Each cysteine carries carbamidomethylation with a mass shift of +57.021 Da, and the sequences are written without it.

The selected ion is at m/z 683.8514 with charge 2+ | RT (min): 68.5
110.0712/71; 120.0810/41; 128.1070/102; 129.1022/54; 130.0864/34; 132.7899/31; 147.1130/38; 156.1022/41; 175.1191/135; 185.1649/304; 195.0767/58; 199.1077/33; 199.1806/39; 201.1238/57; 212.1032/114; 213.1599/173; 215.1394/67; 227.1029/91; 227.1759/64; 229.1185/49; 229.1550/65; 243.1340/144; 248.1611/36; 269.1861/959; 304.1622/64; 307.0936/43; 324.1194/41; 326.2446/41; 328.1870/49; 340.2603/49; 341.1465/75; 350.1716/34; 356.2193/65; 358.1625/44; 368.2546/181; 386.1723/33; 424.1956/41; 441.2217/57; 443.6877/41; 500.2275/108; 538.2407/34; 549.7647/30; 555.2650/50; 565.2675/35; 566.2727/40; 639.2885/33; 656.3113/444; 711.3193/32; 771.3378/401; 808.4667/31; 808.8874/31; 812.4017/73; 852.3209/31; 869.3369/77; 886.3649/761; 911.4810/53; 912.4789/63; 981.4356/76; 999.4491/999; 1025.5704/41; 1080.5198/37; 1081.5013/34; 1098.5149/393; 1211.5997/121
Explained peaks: 175.1191 -> y1; 304.1622 -> y2; 441.2217 -> y3; 555.2650 -> y4; 656.3113 -> y5; 771.3378 -> y6; 386.1723 -> y6^2; 886.3649 -> y7; 443.6877 -> y7^2; 999.4491 -> y8; 500.2275 -> y8^2; 1098.5149 -> y9; 549.7647 -> y9^2; 1211.5997 -> y10; 156.1022 -> b1; 269.1861 -> b2; 368.2546 -> b3; 424.1956 -> y3-NH3; 538.2407 -> y4-NH3; 639.2885 -> y5-NH3; 869.3369 -> y7-NH3; 981.4356 -> y8-H2O; 1081.5013 -> y9-NH3; 128.1070 -> a1; 340.2603 -> a3; 185.1649 -> int. LV-CO; 201.1238 -> int. LD-CO; 213.1599 -> int. LV; 229.1185 -> int. LD; 326.2446 -> int. LVL; 328.1870 -> int. VLD; 110.0712 -> imm. H
Call: [Acetyl]-ILVLDDTNHER (very strong, 99%)
Modifications: acetylation on the N-terminus; Molecular formula: C58H95N17O21; Calculated monoisotopic mass: 1365.6888 Da; Intensity explained: 78%

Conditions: Source organism: Homo sapiens. Sample conditions: clinical group: histologically normal; time: adult; material: frontal cortex; extract: basic reversed-phase peptide fractionation; method: basic reversed-phase fractionation, LTQ Orbitrap Elite; fraction: 10. Proteins were proteolysed with trypsin. Method used for fragmentation: HCD.